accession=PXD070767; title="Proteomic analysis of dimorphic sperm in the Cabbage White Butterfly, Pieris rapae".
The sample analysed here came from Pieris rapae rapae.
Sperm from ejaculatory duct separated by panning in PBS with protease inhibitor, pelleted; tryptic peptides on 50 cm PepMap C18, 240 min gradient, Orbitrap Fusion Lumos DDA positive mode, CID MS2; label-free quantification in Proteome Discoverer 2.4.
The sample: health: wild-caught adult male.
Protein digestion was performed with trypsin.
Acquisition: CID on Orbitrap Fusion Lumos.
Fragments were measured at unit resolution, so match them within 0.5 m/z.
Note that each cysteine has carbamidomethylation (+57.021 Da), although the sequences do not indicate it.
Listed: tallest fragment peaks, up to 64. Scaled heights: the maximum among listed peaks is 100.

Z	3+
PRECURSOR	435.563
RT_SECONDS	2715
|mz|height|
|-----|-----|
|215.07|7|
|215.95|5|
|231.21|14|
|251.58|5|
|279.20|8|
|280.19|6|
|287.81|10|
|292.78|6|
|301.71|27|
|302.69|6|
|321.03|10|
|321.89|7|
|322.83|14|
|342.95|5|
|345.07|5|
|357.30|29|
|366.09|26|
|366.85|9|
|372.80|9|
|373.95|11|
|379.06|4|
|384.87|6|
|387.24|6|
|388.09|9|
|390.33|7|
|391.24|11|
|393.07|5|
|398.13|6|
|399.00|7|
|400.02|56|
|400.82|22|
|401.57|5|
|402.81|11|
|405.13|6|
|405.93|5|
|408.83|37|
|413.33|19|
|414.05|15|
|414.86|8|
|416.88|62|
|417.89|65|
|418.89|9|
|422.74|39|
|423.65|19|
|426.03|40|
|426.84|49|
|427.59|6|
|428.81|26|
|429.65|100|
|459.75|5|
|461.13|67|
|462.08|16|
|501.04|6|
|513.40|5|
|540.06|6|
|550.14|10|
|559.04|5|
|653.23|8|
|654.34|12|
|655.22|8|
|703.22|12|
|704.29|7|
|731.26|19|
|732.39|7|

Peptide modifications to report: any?
No modification to report.

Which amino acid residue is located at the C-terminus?
It is lysine (K).

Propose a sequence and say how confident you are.
HLHLTEIPGCK (98%)

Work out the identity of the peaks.
461.13 (y4+) | 231.21 (y4++) | 287.81 (y5++) | 703.22 (y6+) | 402.81 (y7++) | 388.09 (b3+) | 301.71 (b5++) | 731.26 (b6+) | 366.09 (b6++) | 422.74 (b7++) | 357.30 (b6-H2O++) | 429.65 (precursor-H2O+++) | 462.08 (y4+ isotope) | 704.29 (y6+ isotope) | 732.39 (b6+ isotope)

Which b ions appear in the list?
b3, b5, b6 and b7.